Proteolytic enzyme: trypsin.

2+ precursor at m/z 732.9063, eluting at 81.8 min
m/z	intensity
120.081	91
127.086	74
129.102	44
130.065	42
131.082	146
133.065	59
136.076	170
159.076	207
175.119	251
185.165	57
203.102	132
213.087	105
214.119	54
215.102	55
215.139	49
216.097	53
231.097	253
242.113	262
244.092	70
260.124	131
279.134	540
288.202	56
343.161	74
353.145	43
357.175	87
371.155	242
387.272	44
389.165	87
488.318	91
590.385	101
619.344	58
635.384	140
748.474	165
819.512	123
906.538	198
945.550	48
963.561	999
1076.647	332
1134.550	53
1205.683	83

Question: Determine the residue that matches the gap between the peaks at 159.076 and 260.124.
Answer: The spacing comes out at 101.048. That corresponds to threonine (T), residue mass 101.048.

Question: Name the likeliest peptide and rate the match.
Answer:
* SATELGSALFTVLR (firm)

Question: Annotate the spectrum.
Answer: 120.081 [imm. F], 131.082 [a2+], 159.076 [b2+], 175.119 [y1+], 203.102 [int TE-CO], 213.087 [int TE-H2O], 216.097 [int GSA], 231.097 [int TE], 242.113 [b3-H2O+], 260.124 [b3+], 288.202 [y2+], 371.155 [b4-H2O+], 387.272 [y3+], 389.165 [b4+], 488.318 [y4+], 635.384 [y5+], 748.474 [y6+], 819.512 [y7+], 906.538 [y8+], 945.550 [y9-H2O+], 963.561 [y9+], 1076.647 [y10+], 1205.683 [y11+]

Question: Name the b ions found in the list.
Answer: b2, b3 and b4.

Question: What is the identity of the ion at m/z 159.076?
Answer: For m/z 159.076, the assignment is b2+: the first 2 residues (SA), charge 1+.

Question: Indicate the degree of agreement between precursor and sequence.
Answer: The calculated value is m/z 732.9065, and the resulting error is -0.2 ppm.

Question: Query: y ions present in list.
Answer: y1, y2, y3, y4, y5, y6, y7, y8, y9, y10 and y11.